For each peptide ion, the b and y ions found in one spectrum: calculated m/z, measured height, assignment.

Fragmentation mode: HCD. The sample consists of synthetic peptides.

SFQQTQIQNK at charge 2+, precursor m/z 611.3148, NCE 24
<peak mz="147.11" i="0.141"/> <y1>
<peak mz="235.11" i="0.554"/> <b2>
<peak mz="261.16" i="0.565"/> <y2>
<peak mz="363.17" i="0.380"/> <b3>
<peak mz="366.21" i="0.043"/> <y6^2>
<peak mz="389.21" i="0.576"/> <y3>
<peak mz="430.24" i="0.011"/> <y7^2>
<peak mz="491.22" i="0.239"/> <b4>
<peak mz="494.26" i="0.935"/> <y8^2>
<peak mz="502.30" i="0.533"/> <y4>
<peak mz="567.80" i="0.130"/> <y9^2>
<peak mz="592.27" i="0.196"/> <b5>
<peak mz="630.36" i="0.413"/> <y5>
<peak mz="720.33" i="0.130"/> <b6>
<peak mz="731.40" i="0.946"/> <y6>
<peak mz="833.42" i="0.207"/> <b7>
<peak mz="859.46" i="1.000"/> <y7>
<peak mz="961.47" i="0.076"/> <b8>
<peak mz="987.52" i="0.598"/> <y8>
<peak mz="1075.52" i="0.033"/> <b9>

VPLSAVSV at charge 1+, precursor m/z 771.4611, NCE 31
<peak mz="197.13" i="0.280"/> <b2>
<peak mz="205.12" i="0.070"/> <y2>
<peak mz="310.21" i="0.150"/> <b3>
<peak mz="397.24" i="0.230"/> <b4>
<peak mz="468.28" i="1.000"/> <b5>
<peak mz="567.35" i="0.370"/> <b6>
<peak mz="654.38" i="0.100"/> <b7>
<peak mz="672.39" i="0.150"/> <y7>

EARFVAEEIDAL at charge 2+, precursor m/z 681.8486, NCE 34
<peak mz="132.10" i="0.210"/> <y1>
<peak mz="201.09" i="0.090"/> <b2>
<peak mz="203.14" i="0.230"/> <y2>
<peak mz="318.17" i="0.030"/> <y3>
<peak mz="337.68" i="0.010"/> <b6^2>
<peak mz="357.19" i="0.060"/> <b3>
<peak mz="402.21" i="0.040"/> <b7^2>
<peak mz="466.73" i="0.070"/> <b8^2>
<peak mz="504.26" i="0.040"/> <b4>
<peak mz="603.32" i="0.190"/> <b5>
<peak mz="674.36" i="0.250"/> <b6>
<peak mz="803.40" i="0.470"/> <b7>
<peak mz="932.45" i="1.000"/> <b8>
<peak mz="1045.53" i="0.090"/> <b9>
<peak mz="1160.56" i="0.430"/> <b10>
<peak mz="1231.60" i="0.060"/> <b11>

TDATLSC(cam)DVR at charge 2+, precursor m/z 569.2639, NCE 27
<peak mz="175.12" i="0.050"/> <y1>
<peak mz="217.08" i="0.660"/> <b2>
<peak mz="274.19" i="0.320"/> <y2>
<peak mz="288.12" i="0.300"/> <b3>
<peak mz="375.18" i="0.050"/> <y6^2>
<peak mz="389.17" i="0.180"/> <b4>
<peak mz="389.21" i="0.030"/> <y3>
<peak mz="425.71" i="0.030"/> <y7^2>
<peak mz="461.23" i="0.040"/> <y8^2>
<peak mz="502.25" i="0.050"/> <b5>
<peak mz="549.24" i="0.190"/> <y4>
<peak mz="589.28" i="0.010"/> <b6>
<peak mz="636.28" i="1.000"/> <y5>
<peak mz="749.36" i="0.650"/> <y6>
<peak mz="850.41" i="0.500"/> <y7>
<peak mz="921.45" i="0.450"/> <y8>
<peak mz="1036.47" i="0.060"/> <y9>

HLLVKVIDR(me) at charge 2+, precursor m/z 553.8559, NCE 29
<peak mz="189.13" i="0.220"/> <y1>
<peak mz="251.15" i="0.720"/> <b2>
<peak mz="364.23" i="0.170"/> <b3>
<peak mz="428.78" i="0.040"/> <y7^2>
<peak mz="463.30" i="0.110"/> <b4>
<peak mz="485.33" i="0.250"/> <y8^2>
<peak mz="516.31" i="0.050"/> <y4>
<peak mz="644.41" i="0.260"/> <y5>
<peak mz="743.48" i="0.330"/> <y6>
<peak mz="856.56" i="1.000"/> <y7>
<peak mz="918.58" i="0.030"/> <b8>
<peak mz="969.65" i="0.190"/> <y8>